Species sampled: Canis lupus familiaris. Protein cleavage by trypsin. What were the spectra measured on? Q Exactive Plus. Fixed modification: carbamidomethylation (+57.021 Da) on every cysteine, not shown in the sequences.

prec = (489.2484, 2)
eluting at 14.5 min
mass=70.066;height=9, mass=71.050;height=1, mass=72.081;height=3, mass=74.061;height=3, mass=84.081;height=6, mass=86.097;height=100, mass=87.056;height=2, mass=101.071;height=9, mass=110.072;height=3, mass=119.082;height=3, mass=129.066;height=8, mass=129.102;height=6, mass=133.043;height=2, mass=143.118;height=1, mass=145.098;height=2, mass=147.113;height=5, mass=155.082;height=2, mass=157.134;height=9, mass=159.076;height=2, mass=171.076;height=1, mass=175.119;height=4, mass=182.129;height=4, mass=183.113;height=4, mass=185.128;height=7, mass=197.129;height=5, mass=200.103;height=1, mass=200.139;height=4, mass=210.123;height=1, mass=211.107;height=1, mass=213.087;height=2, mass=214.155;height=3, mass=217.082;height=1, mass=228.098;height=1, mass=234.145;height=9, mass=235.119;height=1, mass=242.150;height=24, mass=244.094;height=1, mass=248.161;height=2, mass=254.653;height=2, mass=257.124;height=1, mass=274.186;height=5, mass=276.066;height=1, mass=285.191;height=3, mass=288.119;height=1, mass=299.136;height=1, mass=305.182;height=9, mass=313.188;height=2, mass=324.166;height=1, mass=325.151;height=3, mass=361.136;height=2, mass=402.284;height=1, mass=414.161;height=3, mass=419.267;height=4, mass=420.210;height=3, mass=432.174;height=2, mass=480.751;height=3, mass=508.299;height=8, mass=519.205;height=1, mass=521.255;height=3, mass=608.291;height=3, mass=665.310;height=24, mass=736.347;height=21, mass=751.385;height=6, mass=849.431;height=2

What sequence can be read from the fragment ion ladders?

In neutral form, the 2+ precursor at m/z 489.2484 has a mass of 976.482 Da.

y series, reading in from the C-terminus, initial value water plus a proton (19.018):
y1 147.113: +128.095 = K
y2 234.145: +87.032 = S
y3 305.182: +71.037 = A
y4 420.210: +115.028 = D
y5 521.255: +101.045 = T
y6 608.291: +87.036 = S
y7 665.310: +57.019 = G
y8 736.347: +71.037 = A
y9 849.431: +113.084 = L/I
From the final y ion to the full peptide (MH+): 128.06 = possibly Q, or A + G (order not shown)

Series: b; read from: N-terminus; start: a proton (1.007):
b(n) 129.066: +128.059 = possibly Q, or A + G (order not shown)
b(n) 242.150: +113.084 = L/I
b(n) 313.188: +71.038 = A

Result: [128.059 Da]LAGSTDASK, incomplete where a mass is shown. Read L as L or I.

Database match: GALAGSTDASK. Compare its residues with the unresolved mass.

GA accounts for the 128.059 gap (calc. 128.059).
Total: 976.483 Da calculated, 976.482 Da from the precursor.

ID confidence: 99%
Matched peaks: y1 at 147.113; y2 at 234.145; y3 at 305.182; y4 at 420.210; y5 at 521.255; y6 at 608.291; y7 at 665.310; y8 at 736.347; y9 at 849.431; b2 at 129.066; b3 at 242.150; b4 at 313.188; y1-H2O at 129.102; a2 at 101.071; a3 at 214.155; a4 at 285.191; internal AL-CO at 157.134; internal AS at 159.076; internal AL at 185.128; internal TD at 217.082; internal TDA at 288.119; internal GSTD at 361.136; immonium T at 74.061; immonium K-NH3 at 84.081; immonium L/I at 86.097